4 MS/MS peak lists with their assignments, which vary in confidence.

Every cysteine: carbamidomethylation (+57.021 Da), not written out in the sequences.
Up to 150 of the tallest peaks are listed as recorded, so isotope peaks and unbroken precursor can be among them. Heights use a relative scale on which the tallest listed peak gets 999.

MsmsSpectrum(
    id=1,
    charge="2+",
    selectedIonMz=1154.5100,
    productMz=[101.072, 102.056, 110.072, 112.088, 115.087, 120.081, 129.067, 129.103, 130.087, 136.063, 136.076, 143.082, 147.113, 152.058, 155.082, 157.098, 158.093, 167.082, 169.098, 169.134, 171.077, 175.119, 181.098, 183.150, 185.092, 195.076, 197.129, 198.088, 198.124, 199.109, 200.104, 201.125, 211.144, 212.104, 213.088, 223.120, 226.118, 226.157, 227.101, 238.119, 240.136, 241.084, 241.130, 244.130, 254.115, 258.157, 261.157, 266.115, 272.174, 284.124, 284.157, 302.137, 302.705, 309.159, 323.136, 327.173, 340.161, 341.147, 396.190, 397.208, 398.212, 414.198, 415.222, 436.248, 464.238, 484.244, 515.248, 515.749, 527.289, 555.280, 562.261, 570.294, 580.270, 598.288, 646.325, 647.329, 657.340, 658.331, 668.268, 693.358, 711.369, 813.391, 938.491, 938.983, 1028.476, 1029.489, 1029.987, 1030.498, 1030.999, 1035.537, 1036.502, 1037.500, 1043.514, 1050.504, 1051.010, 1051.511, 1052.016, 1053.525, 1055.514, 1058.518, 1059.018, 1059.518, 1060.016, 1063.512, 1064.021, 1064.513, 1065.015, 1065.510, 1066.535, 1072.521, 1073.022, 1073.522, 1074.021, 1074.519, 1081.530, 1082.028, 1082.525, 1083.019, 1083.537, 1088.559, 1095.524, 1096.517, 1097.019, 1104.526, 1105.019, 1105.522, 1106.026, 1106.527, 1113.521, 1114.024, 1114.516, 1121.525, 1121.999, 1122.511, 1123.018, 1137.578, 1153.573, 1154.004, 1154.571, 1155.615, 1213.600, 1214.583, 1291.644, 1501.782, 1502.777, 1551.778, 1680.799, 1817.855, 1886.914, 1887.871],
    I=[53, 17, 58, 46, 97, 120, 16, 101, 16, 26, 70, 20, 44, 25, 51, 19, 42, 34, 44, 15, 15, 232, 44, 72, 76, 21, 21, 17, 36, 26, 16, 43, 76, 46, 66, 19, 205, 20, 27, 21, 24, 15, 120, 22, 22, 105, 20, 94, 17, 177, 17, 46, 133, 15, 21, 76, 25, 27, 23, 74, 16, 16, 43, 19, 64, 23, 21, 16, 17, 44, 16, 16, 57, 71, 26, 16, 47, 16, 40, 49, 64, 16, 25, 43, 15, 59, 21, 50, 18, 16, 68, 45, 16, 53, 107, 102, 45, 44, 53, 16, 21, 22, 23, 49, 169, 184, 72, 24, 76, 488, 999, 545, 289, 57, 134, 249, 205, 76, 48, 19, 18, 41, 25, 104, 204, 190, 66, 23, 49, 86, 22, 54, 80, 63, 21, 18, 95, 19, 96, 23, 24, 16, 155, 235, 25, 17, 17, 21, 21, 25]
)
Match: no confident match

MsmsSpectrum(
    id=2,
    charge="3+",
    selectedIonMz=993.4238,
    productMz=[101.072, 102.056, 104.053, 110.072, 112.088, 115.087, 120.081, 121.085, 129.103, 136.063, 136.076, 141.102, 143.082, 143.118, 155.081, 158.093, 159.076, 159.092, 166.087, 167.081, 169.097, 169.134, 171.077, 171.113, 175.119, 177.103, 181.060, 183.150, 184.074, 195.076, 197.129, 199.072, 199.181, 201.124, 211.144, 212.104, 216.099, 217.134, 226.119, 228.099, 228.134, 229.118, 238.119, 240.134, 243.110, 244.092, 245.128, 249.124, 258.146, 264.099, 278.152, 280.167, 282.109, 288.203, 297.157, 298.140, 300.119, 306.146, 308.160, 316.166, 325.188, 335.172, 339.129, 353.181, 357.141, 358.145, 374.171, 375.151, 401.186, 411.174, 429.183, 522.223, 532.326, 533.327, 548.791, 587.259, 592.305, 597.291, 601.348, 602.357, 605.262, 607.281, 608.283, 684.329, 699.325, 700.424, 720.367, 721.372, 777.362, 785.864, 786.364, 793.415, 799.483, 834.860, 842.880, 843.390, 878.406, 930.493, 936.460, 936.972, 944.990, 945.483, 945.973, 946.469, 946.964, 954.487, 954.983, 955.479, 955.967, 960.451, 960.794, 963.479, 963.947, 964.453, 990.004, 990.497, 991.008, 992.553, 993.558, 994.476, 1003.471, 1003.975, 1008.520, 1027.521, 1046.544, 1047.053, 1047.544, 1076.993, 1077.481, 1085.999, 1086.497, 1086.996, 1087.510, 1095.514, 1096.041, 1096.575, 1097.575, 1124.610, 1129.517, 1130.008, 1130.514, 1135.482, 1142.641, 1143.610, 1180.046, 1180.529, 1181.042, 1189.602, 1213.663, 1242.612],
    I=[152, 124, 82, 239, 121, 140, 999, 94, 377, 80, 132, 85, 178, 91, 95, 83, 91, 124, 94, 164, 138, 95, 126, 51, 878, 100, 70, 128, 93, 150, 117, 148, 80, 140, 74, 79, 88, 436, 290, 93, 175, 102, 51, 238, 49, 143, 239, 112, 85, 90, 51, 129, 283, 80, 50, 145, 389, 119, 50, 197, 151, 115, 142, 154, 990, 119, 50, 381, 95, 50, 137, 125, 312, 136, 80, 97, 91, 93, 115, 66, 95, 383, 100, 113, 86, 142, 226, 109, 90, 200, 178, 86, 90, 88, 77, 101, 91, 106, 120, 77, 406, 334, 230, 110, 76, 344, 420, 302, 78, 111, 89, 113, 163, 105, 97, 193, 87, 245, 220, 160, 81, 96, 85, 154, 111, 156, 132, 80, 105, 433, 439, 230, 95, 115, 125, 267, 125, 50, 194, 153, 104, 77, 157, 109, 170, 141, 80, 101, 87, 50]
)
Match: (+42.01)-SSTGFTSPFGNANPFGSSGRS(+79.97)ESGPMHR, probability 50% or (+42.01)-SSTGFTSPFGNANPFGS(+79.97)SGRSESGPMHR, probability 15% or (+42.01)-SSTGFTSPFGNANPFGSS(+79.97)GRSESGPMHR, probability 15% or another sequence or form, probability 20%
Organism: Neurospora crassa
Assigned peaks under the best match: 120.08 imm(F), 357.14 b4-H2O, 175.12 y1, 1086.50 y21-H3PO4^2+ isotope, 1086.00 y21-H3PO4^2+, 300.12 b3-H2O, 375.15 b4, 110.07 imm(H), 1087.00 y21-H3PO4^2+ 2nd isotope, 785.86 y15-H3PO4^2+, 1129.52 y22-H3PO4^2+, 786.36 y15-H3PO4^2+ isotope, 1180.05 y23-H3PO4^2+, 963.95 y19-H3PO4^2+, 199.07 b2-H2O, 522.22 b5, 102.06 a1, 112.09 imm(R-NH3), 306.15 internal TGF, 358.15 b4-H2O isotope, 1095.51 y10-H3PO4, 684.33 y6, 964.45 y19-H3PO4^2+ isotope, 605.26 b6-H2O, 121.09 imm(F) isotope, 597.29 y5, 878.41 y17-H3PO4^2+, 834.86 y15^2+, 158.09 y1-NH3, 104.05 imm(M), 842.88 y16-H3PO4^2+, 243.11 internal GNA

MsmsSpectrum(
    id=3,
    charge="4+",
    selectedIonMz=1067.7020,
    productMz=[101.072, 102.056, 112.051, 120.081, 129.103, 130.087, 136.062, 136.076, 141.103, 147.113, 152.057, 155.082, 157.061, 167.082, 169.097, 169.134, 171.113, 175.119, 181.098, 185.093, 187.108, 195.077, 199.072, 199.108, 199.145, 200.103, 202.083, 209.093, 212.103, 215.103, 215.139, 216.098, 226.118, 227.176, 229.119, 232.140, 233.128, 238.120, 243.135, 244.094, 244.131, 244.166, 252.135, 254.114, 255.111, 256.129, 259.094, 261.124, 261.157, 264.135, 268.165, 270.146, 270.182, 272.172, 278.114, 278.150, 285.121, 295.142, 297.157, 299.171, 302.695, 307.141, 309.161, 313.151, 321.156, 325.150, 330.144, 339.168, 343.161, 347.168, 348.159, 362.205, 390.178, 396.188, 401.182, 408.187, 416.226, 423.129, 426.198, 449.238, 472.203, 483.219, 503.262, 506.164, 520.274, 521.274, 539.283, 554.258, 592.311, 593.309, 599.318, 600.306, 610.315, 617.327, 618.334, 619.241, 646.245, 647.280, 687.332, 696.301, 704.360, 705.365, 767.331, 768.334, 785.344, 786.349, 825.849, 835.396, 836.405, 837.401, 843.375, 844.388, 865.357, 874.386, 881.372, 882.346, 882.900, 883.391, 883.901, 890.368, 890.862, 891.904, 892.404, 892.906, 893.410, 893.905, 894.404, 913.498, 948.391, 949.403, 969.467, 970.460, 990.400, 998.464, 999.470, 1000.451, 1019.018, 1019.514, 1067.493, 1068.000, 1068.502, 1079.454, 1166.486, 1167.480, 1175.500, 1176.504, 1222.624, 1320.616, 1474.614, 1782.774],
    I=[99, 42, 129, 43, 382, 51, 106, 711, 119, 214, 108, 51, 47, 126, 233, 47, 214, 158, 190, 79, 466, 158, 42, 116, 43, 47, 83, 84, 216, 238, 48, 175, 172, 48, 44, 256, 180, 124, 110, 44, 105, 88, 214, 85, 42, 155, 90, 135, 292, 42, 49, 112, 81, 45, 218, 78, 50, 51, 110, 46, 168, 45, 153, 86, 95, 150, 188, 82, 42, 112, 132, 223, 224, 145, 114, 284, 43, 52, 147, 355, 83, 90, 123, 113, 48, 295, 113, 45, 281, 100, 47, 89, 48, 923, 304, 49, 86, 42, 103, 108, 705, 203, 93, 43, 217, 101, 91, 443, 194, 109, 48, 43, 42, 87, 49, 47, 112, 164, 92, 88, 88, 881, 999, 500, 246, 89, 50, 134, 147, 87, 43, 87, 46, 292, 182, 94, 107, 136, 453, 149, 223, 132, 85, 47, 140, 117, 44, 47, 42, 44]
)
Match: not identified

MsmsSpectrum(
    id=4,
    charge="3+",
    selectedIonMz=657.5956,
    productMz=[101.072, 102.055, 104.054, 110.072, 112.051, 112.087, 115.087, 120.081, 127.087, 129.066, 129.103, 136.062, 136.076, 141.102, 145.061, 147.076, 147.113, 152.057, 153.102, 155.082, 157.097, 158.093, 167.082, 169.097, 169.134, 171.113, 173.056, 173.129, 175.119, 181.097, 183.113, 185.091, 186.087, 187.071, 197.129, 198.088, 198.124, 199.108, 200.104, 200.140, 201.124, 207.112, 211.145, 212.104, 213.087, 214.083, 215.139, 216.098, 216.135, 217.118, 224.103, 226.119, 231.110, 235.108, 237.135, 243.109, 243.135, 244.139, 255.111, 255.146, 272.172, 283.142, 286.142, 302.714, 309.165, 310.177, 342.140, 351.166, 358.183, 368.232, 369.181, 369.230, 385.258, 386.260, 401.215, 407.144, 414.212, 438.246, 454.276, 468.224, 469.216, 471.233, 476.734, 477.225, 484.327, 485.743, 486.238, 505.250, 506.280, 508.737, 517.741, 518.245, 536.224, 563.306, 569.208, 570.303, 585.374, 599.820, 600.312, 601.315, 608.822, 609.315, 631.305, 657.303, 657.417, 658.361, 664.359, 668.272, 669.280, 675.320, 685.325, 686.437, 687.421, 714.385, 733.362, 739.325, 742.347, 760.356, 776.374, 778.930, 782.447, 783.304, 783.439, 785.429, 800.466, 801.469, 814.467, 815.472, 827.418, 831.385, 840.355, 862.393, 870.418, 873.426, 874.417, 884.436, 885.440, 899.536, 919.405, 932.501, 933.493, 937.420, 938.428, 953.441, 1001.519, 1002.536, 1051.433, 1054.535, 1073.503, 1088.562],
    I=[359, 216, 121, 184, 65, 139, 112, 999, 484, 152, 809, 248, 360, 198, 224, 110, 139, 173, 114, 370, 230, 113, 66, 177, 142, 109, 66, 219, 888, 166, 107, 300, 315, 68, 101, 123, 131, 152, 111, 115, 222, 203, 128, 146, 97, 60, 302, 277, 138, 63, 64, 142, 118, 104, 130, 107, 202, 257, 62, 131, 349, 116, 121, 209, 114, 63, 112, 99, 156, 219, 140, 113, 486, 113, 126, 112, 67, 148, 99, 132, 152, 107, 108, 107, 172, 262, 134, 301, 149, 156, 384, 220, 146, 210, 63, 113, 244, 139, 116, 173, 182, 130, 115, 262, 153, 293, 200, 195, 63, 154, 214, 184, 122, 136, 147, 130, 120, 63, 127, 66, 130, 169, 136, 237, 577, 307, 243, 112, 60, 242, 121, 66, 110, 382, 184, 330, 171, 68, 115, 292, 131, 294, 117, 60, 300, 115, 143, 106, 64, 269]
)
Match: no confident match

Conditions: Origin (species): Neurospora crassa. The peptides result from digestion with trypsin. MS used: Q Exactive.